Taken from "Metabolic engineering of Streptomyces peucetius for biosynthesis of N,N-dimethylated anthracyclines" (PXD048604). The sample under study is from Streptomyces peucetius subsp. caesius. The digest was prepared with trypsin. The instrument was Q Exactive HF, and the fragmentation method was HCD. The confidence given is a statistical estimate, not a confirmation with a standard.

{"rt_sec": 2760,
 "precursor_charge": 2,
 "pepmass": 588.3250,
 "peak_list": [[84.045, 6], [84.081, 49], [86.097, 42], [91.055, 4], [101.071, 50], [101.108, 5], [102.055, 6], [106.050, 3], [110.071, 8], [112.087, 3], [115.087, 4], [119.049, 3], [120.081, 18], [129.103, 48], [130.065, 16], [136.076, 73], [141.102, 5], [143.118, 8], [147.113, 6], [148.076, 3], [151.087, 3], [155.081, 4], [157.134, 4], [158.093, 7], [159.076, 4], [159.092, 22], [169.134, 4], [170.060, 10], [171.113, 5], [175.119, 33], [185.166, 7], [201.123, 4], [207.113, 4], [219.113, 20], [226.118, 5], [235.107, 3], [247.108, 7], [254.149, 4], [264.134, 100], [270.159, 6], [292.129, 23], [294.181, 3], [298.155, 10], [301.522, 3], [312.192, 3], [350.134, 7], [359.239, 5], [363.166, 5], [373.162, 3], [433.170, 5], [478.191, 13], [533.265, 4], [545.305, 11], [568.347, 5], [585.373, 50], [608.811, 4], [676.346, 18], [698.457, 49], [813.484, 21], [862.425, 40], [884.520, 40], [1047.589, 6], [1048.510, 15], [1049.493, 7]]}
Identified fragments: 175.119 y1 +R, 585.373 y5, 698.457 y6 +I, 813.484 y7 +D, 884.520 y8 +A, 1047.589 y9 +Y, 292.129 b2 +(cam)-AY, 363.166 b3 +A, 478.191 b4 +D, 158.093 y1-NH3, 568.347 y5-NH3, 101.071 a1, 264.134 a2, 207.113 int. YA-CO, 235.107 int. YA, 294.181 int. IPT-H2O, 312.192 int. IPT, 350.134 int. YAD, 86.097 imm(L/I), 112.087 imm(R-NH3), 136.076 imm(Y)
Leading candidate: (cam)-AYADIPTLVR
Chance of being right: 85%
Alternatives: none in contention
Modified residues: carbamidomethylation on the N-terminus
Molecular formula: C53H86N14O16
Calculated mass: 1174.6346 Da
Error: +0.7 ppm
Intensity explained: 56%
Bond coverage: 6 of 9
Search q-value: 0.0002
Neutral mass: 1174.635 Da
Order not fixed by the main ion series: P6-V9